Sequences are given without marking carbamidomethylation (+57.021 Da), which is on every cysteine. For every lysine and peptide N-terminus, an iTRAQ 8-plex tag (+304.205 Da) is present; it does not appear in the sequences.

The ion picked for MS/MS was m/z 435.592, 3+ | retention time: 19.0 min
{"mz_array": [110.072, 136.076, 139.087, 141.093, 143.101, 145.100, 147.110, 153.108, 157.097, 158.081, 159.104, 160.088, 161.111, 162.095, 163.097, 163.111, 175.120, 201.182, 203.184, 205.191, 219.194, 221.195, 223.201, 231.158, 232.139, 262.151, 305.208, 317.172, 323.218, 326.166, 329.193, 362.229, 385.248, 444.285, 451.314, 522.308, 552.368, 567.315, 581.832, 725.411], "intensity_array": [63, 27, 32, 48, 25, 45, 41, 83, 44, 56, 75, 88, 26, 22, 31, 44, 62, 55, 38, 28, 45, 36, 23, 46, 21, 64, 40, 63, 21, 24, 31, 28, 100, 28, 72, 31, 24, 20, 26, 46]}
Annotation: {"y1 +R": 175.120, "y2 +S": 262.151, "b1^2 +R": 231.158, "b7^2": 522.308}
Match: RLPATAESR
Reliability: outside chance

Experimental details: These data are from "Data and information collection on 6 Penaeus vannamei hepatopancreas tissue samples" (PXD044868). The sample is from Penaeus vannamei. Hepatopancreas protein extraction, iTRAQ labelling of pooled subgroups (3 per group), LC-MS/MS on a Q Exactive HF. The sample: material: hepatopancreas; treatment: white spot syndrome virus infection; time: 12 h post infection. Cleaved with trypsin. MS used: Q Exactive HF.